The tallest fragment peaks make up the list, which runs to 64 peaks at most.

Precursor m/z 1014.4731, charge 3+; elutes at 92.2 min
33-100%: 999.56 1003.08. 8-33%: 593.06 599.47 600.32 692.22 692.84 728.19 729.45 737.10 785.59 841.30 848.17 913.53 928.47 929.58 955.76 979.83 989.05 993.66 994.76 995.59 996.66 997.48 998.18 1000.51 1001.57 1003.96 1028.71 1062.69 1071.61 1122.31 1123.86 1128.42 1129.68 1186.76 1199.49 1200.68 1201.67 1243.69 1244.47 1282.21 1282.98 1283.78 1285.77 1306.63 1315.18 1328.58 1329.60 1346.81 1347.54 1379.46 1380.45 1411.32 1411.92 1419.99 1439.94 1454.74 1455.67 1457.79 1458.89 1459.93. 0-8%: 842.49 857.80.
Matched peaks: 599.47: y5 | 728.19: y6 | 729.45: y13++ | 841.30: y7 | 842.49: y7 isotope | 857.80: b14++ | 928.47: y8 | 999.56: y9 | 1000.51: y9 isotope | 1122.31: y20++ | 1128.42: y10 | 1199.49: y11 | 1200.68: y11 isotope | 1201.67: b9 | 1328.58: y12 | 1329.60: b10 | 1379.46: y24++ | 1457.79: y13
Best candidate: [+57.0215]-QVEQEKC[+57.0215]ELQAALEEAEASLEHEEGK
Confidence: 30%
Could also be: [+57.0215]-QVEQEKC[+57.0215]EIQAALEEAEASLEHEEGK (confidence 30%)

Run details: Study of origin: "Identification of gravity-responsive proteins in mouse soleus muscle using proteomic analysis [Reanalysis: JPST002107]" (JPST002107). Sample species: Mus musculus. Conditions of this sample: strain: C57BL/6J; material: soleus muscle; treatment: hindlimb unloading. Protease used: trypsin. The peptides were measured on LTQ Orbitrap Elite. Low-resolution MS/MS; allow 0.5 m/z on fragment masses.